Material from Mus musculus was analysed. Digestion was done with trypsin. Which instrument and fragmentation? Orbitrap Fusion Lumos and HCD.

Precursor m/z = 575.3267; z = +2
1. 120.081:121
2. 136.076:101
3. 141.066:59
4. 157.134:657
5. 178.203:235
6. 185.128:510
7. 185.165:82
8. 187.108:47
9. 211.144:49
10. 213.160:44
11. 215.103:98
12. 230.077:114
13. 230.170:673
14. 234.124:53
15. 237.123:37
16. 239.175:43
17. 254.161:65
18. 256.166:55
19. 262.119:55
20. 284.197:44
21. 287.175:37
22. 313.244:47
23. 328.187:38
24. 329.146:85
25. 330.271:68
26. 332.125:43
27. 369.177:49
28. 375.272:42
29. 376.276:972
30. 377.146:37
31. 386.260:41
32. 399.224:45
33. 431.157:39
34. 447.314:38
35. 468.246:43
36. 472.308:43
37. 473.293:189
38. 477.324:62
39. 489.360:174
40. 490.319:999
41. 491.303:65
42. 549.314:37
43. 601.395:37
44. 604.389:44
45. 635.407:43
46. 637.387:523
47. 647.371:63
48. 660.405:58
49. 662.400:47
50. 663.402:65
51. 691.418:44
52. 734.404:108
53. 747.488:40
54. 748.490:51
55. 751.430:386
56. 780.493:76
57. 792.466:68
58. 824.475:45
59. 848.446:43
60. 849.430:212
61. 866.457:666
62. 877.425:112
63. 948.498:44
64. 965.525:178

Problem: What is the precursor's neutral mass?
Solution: Take the m/z, subtract 1.00728, multiply what remains by 2, and you get 1148.639 Da.

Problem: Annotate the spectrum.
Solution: 120.081 = imm. F; 157.134 = a2; 185.128 = b2; 185.165 = internal-LV-CO; 187.108 = internal-VD-CO; 213.160 = internal-LV; 215.103 = internal-VD; 230.077 = internal-DN; 230.170 = cleaved tag; 234.124 = internal-NF-CO; 262.119 = internal-NF; 284.197 = b3; 328.187 = internal-LVD; 329.146 = internal-VDN; 376.276 = y1; 377.146 = internal-DNF; 399.224 = b4; 472.308 = y2-H2O; 473.293 = y2-NH3; 490.319 = y2; 637.387 = y3; 734.404 = y4-NH3; 751.430 = y4; 848.446 = y5-H2O; 849.430 = y5-NH3; 866.457 = y5; 948.498 = y6-NH3; 965.525 = y6

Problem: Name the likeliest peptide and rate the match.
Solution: ALVDNFNK[+229.1629]
Chance of being right: 99%

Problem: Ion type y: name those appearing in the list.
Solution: y1, y2, y3, y4, y5 and y6.